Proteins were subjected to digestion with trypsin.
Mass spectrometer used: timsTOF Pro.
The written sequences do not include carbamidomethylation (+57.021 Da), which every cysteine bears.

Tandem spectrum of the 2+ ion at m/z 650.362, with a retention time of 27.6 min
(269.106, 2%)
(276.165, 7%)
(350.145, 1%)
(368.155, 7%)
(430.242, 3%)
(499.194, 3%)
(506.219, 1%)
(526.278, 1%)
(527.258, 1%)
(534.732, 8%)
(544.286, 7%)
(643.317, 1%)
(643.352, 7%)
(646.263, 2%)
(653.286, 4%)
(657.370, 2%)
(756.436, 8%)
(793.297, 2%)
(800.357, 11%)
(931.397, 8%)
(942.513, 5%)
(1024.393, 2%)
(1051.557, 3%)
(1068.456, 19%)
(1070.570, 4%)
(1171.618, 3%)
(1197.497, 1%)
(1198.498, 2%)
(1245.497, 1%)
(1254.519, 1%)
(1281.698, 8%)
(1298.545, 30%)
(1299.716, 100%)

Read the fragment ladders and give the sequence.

Precursor m/z = 650.362, charge = 2+, neutral mass = 1298.709 Da.

We read the y series from the C-terminus, starting from water plus a proton (19.018):
y? 430.242: +411.224 = a stretch that the mass alone does not identify
y? 643.352: +213.110 = a gap (could be G + R, or N + V, in either order)
y? 942.513: +299.161 = a gap (could be L/I + W, in either order)
y? 1070.570: +128.057 = Q
y? 1171.618: +101.048 = T
Mass difference, last y ion to MH+: 128.10 = K

We read the b series from the N-terminus, starting from a proton (1.007):
b? 544.286: +543.279 = a stretch that the mass alone does not identify
b? 657.370: +113.084 = L/I
b? 756.436: +99.066 = V

Between the cleavages of b 544.286 and y 942.513, by the precursor mass: 186.08 = W
Between the cleavages of b 756.436 and y 430.242, by the precursor mass: 114.05 = N

So far the sequence reads KTQWLVN[gap 411.224], with masses in place of the unread parts. Each L may be isoleucine.

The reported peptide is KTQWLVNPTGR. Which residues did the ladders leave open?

411.224: PTGR, 411.223 by calculation
Peptide mass: 1298.710 Da (calculated).

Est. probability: 99%
What each peak is:
1299.716  precursor
756.436  b6
643.352  y6
544.286  b4
942.513  y8
1070.570  y9
1171.618  y10
430.242  y4
1051.557  b9-17
657.370  b5
527.258  b4-17
526.278  b4-18
Probable co-eluting peptide: TEHMFFDDTR [z=2] - y2 276.165, b3 368.155, b4 499.194, y4 506.219, b5 646.263, y5 653.286, y6 800.357, y7 931.397, y8 1068.456, y9 1197.497